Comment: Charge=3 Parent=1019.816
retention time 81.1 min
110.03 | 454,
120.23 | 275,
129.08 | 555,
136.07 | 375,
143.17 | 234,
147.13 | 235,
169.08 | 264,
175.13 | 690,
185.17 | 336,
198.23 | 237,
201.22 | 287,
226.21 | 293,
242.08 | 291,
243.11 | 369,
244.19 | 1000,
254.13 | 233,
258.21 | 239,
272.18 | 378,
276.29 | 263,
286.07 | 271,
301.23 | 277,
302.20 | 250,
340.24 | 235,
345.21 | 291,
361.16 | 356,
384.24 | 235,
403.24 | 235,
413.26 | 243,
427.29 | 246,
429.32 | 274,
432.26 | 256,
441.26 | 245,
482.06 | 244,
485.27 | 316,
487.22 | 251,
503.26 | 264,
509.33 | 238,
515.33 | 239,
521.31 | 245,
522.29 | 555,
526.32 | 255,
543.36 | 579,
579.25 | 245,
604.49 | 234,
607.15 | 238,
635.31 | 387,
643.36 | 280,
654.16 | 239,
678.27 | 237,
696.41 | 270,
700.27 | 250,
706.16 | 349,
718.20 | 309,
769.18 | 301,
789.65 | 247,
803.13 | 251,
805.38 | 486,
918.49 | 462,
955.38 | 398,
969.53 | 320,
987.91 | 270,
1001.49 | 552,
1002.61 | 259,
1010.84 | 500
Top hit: QAAEDFTATPSPADEVAYFQLSGGTTGTPK
P(correct): 90%
Also possible: nothing close
Modified residues: none
Elemental formula: C134H201N33O49
Matched intensity: 28%
Measured neutral mass: 3056.426 Da
Annotated peaks:
y1 147.13
y2 244.19
y3 345.21
y5 503.26
y8 718.20
y9 805.38
y9 2+ 403.24
y10 918.49
y1-H2O 129.08
y4-H2O 384.24
y7-H2O 643.36
b3-NH3 254.13
a3 243.11
a5 487.22
imm(F) 120.23
imm(Y) 136.07

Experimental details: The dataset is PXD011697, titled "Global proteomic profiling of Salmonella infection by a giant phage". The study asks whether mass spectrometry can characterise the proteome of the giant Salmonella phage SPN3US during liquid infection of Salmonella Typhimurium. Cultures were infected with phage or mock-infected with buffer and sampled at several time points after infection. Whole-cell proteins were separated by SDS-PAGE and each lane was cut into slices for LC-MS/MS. The sample: organism: Salmonella enterica serovar Typhimurium; material: cells; medium: M9CA medium with glucose. The proteins were cleaved with trypsin. The mass spectrometer used for acquisition was Orbitrap Fusion Lumos. Fragment m/z values are accurate only to about 0.5.